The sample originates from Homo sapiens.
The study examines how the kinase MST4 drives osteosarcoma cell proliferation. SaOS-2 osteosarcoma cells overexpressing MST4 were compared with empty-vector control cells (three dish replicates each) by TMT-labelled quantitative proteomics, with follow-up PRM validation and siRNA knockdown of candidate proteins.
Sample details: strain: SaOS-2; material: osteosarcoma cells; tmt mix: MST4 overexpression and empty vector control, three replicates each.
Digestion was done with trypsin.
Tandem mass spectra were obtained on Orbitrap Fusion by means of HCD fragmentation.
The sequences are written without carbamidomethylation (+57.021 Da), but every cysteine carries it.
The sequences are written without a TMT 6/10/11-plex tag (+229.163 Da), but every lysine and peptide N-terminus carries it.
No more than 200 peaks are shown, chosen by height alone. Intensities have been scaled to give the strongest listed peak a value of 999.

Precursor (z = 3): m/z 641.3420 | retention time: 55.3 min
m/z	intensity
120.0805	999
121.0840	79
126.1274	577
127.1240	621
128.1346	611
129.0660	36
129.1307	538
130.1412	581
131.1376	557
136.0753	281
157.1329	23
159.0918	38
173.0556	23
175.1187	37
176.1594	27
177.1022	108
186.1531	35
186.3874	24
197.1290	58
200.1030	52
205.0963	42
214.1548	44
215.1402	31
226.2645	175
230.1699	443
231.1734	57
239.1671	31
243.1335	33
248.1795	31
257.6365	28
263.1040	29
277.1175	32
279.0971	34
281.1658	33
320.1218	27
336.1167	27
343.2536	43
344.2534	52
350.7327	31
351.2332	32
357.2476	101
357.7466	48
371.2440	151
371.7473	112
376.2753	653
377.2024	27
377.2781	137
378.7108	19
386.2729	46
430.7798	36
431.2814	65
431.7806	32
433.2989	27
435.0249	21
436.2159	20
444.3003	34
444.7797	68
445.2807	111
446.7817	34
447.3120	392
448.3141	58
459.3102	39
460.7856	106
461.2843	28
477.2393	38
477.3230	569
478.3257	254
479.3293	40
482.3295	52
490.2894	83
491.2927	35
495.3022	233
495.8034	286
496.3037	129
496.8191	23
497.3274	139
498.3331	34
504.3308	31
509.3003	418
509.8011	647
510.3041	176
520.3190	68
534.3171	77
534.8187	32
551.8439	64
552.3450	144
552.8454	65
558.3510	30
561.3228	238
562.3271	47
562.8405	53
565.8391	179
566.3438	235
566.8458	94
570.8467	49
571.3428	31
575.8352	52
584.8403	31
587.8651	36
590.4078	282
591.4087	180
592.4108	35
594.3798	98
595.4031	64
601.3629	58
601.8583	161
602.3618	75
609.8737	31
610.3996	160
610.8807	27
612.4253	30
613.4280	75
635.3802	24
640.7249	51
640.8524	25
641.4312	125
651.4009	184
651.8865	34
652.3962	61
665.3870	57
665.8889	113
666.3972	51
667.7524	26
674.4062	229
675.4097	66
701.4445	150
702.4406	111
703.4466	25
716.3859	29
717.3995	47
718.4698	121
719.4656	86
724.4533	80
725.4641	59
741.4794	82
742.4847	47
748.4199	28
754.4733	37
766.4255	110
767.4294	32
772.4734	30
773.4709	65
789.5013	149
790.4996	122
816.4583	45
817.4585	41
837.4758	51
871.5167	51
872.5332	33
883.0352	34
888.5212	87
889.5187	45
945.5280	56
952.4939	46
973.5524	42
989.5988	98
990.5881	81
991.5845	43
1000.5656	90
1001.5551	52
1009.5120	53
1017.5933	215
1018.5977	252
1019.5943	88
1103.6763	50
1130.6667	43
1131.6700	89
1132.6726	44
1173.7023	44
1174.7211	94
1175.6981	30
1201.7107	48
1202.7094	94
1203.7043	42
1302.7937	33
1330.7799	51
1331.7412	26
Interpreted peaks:
376.28,y1
447.31,y2
594.38,y3
651.40,y4
766.43,y5
377.20,b1
490.29,b2
561.32,b3
674.41,b4
837.48,b5
952.49,b6
1009.51,b7
748.42,y5-H2O
497.33,b3-CH4SO
773.47,b5-CH4SO
945.53,b7-CH4SO
320.12,int(DGF)
336.12,int(YDG)
120.08,imm. F
136.08,imm. Y
230.17,intact tag
126.13,reporter
127.12,reporter
128.13,reporter
129.13,reporter
130.14,reporter
131.14,reporter
121.08,imm. F M+1
231.17,intact tag M+1
377.28,y1 M+1
448.31,y2 M+1
491.29,b2 M+1
498.33,b3-CH4SO M+1
562.33,b3 M+1
675.41,b4 M+1
767.43,y5 M+1
Matches:
  M[+15.9949]LAIYDGFDGFAK - 99%
Precursor mass error: -1.0 ppm | Explained intensity: 42% | From protein: ATP-dependent 6-phosphofructokinase, platelet type (PFKP, Q01813) | Measured neutral mass: 1921.004 Da | Order not shown by the fragments: none